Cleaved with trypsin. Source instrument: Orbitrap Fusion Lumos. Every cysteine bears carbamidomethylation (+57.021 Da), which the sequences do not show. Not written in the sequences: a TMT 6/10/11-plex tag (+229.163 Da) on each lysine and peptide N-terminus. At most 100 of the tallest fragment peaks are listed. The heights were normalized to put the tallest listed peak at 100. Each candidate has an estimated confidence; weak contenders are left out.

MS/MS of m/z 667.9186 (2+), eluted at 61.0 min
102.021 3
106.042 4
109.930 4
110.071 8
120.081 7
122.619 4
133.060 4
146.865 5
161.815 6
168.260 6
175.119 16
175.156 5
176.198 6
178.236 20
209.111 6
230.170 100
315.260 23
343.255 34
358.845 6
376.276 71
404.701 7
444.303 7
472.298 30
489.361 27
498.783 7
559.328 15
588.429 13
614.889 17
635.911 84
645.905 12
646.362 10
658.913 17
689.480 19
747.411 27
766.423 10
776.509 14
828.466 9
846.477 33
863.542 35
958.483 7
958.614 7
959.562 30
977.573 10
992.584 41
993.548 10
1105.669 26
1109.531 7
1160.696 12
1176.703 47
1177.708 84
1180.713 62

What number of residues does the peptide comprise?
Residues: 8.

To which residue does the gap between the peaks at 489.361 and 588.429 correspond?
Gap 99.068: valine (V), residue mass 99.068.

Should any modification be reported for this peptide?
Modifications to report: none.

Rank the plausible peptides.
LESSTVLK
ID confidence: 0.99
Alternatives: none found

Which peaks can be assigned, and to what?
intact tag 230.170, a1+ 315.260, b1+ 343.255, y1+ 376.276, a2+ 444.303, b2+ 472.298, y2+ 489.361, b3+ 559.328, y3+ 588.429, b4+ 646.362, parent-H2O++ 658.913, y4+ 689.480, b5+ 747.411, y5+ 776.509, b6-H2O+ 828.466, b6+ 846.477, y6+ 863.542, b7+ 959.562, y7+ 992.584

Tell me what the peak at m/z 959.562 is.
m/z 959.562 corresponds to b7+, i.e. the first 7 residues (LESSTVL), charge 1+.